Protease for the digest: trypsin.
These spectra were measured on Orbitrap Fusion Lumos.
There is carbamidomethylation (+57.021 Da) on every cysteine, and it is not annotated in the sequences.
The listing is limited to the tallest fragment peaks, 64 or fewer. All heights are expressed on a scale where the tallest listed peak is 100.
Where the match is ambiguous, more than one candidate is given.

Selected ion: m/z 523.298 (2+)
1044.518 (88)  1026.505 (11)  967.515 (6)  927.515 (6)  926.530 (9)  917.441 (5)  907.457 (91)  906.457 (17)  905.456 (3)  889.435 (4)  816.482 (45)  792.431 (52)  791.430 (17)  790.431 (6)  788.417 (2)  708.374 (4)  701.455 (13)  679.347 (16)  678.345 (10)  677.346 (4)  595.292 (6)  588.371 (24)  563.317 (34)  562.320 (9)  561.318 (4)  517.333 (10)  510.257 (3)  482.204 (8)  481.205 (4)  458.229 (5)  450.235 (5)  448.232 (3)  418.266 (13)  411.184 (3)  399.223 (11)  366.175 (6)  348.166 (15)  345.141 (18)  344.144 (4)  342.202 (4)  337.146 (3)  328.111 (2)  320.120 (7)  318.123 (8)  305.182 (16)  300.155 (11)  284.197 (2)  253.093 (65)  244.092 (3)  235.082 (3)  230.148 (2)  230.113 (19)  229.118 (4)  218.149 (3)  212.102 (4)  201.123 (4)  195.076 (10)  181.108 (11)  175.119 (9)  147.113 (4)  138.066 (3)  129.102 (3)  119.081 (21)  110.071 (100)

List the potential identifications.
TQDIAVISAK
Conf.: 0.99

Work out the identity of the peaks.
147.113: y1; 218.149: y2; 305.182: y3; 418.266: y4; 517.333: y5; 588.371: y6; 701.455: y7; 816.482: y8; 230.113: b2; 345.141: b3; 458.229: b4; 129.102: y1-H2O; 201.123: y2-NH3; 926.530: y9-H2O; 927.515: y9-NH3; 212.102: b2-H2O; 328.111: b3-NH3; 284.197: internal IAV; 300.155: internal DIA; 399.223: internal DIAV